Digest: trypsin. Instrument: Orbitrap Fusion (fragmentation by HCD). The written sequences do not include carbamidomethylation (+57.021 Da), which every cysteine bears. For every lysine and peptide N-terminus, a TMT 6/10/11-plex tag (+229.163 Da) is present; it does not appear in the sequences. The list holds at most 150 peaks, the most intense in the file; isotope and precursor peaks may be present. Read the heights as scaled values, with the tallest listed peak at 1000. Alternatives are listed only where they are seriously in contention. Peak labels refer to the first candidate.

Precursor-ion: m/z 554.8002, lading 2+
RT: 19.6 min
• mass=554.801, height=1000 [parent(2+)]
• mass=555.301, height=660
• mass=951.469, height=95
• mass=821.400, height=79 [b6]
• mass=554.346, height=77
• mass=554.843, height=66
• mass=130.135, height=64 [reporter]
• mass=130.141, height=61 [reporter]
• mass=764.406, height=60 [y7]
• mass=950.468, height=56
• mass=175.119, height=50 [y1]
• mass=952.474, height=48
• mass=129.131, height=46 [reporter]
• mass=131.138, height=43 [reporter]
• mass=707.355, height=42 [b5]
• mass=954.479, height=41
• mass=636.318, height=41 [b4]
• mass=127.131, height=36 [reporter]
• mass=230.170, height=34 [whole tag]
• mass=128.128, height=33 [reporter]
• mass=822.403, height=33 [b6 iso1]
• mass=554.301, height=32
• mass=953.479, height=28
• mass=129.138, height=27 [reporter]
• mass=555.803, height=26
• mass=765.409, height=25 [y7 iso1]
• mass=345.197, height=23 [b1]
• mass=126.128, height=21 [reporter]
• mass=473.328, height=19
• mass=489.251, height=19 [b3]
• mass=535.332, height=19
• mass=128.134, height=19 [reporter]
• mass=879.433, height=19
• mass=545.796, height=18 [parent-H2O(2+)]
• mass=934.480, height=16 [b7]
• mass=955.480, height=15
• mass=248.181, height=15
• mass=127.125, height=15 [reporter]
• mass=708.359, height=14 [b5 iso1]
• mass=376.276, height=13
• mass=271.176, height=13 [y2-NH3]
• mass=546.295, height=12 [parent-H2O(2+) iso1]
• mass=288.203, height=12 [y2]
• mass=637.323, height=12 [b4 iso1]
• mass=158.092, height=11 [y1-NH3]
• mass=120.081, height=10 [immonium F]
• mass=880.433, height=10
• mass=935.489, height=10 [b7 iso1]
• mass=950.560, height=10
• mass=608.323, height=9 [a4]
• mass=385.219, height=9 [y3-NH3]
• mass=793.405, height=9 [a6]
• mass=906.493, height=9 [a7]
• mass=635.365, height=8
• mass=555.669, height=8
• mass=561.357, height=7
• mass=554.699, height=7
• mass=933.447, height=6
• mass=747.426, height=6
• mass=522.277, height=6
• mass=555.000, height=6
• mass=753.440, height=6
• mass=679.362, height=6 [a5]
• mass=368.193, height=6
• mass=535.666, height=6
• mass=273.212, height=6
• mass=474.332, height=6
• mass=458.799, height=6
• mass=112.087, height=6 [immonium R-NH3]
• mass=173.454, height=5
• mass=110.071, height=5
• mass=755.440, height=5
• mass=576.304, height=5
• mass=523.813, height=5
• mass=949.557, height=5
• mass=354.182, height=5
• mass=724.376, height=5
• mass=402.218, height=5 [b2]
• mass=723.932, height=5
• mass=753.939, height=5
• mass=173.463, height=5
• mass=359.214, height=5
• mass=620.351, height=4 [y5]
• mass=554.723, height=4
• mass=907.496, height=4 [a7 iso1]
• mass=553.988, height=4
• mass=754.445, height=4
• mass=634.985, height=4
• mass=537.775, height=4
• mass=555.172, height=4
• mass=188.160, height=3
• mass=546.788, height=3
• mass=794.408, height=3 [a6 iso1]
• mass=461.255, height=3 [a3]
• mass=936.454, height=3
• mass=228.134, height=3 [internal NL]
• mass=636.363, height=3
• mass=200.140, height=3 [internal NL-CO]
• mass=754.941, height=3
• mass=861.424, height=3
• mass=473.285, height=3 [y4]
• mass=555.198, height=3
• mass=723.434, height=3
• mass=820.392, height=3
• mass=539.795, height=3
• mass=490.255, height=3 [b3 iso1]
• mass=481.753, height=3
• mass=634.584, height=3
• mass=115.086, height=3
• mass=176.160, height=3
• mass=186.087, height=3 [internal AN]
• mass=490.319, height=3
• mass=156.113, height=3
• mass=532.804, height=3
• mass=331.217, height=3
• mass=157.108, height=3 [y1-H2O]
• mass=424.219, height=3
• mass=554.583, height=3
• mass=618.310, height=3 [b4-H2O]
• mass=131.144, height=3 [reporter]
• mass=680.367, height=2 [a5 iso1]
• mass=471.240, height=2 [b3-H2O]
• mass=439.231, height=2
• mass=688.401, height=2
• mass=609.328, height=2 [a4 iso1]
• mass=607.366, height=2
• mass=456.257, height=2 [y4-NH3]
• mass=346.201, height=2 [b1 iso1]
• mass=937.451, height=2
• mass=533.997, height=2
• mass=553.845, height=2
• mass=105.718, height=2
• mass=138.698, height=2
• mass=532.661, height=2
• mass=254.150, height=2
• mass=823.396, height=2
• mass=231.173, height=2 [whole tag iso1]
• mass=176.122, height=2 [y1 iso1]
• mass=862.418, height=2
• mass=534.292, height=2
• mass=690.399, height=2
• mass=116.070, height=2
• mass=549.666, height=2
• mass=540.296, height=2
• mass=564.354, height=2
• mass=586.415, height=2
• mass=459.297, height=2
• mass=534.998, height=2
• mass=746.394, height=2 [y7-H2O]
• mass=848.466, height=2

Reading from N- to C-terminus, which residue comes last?
Arginine, written R.

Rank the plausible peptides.
N[Deamidated]GSFANLR (almost certain, 99%)

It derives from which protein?
Spermine synthase (SMS, P52788), residues 55 to 62.